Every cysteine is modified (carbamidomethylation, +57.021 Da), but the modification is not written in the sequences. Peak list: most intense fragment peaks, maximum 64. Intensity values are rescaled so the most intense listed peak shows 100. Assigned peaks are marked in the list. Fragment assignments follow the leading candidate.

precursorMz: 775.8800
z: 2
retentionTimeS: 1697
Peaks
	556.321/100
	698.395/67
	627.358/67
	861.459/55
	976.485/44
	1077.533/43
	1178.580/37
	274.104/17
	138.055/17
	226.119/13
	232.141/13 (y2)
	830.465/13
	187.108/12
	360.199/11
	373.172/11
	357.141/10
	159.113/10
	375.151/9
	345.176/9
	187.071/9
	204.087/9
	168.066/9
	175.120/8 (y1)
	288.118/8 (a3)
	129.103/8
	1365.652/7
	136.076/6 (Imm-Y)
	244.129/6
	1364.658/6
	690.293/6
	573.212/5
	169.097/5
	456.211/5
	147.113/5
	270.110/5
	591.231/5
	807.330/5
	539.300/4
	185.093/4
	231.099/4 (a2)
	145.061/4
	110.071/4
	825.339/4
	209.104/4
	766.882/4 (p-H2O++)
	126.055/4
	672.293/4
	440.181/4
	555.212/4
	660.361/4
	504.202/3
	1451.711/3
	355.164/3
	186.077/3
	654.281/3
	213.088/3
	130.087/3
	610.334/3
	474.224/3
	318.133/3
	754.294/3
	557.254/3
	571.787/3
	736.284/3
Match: [Acetyl]-TDGGTTDYAAPVKGR
Certainty: about even, 45%
Lower-ranked matches: none of these - about even, 55%

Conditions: Origin (species): Homo sapiens. Experimental condition: material: serum antibodies; extract: desmoglein affinity-purified (bound) fraction; method: LC-MS/MS, Q Exactive Plus. Protease: trypsin. Fragmentation | HCD.